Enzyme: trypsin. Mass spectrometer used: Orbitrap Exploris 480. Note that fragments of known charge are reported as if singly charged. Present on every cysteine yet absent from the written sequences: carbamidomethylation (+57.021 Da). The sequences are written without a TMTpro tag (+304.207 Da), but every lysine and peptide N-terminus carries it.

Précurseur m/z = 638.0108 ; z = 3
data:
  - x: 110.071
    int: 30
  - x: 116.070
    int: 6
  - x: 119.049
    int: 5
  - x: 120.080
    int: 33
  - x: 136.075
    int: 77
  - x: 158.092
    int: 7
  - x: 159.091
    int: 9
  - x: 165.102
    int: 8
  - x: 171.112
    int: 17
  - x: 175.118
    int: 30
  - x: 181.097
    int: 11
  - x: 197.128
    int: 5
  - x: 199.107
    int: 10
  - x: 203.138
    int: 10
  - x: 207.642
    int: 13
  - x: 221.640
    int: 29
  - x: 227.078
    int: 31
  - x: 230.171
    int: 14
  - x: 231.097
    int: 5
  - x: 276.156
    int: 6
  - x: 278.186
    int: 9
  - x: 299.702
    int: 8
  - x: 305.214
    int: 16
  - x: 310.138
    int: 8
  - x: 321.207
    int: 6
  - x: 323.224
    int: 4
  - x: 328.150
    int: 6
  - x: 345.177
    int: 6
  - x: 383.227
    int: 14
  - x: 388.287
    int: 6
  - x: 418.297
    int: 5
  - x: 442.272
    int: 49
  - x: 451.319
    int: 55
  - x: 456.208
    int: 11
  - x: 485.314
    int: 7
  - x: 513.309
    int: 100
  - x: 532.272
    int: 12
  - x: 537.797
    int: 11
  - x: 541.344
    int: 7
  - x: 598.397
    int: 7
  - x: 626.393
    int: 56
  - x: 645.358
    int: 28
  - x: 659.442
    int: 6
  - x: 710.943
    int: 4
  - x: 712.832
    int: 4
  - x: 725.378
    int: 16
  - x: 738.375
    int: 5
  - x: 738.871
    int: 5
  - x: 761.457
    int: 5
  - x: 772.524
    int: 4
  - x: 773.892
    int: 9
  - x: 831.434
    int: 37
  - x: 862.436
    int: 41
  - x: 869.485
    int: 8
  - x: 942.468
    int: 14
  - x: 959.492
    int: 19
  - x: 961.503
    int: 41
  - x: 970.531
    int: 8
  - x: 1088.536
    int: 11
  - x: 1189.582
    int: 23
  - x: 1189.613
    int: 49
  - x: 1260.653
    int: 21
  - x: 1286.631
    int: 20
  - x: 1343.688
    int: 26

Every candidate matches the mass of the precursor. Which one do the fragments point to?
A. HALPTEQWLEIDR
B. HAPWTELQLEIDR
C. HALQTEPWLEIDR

Best fit: A
b and y ions matched: 12 for A, 6 for B and 9 for C.

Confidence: 0.99
Identified fragments:
- H immonium, 110.07
- y_1-NH3, 158.09
- W immonium, 159.09
- int. PT-CO, 171.11
- y_1, 175.12
- int. PT-H2O, 181.10
- int. PT, 199.11
- b_1^2, 221.64
- int. TE, 231.10
- whole tag, 305.21
- int. PTE-H2O, 310.14
- int. PTE, 328.15
- int. ALPT, 383.23
- b_1, 442.27
- int. PTEQ, 456.21
- a_2, 485.31
- b_2, 513.31
- y_4, 532.27
- a_3, 598.40
- b_3, 626.39
- y_5, 645.36
- y_6, 831.43
- y_7-NH3, 942.47
- y_7, 959.49
- y_8, 1088.54
- y_9, 1189.58
- y_10, 1286.63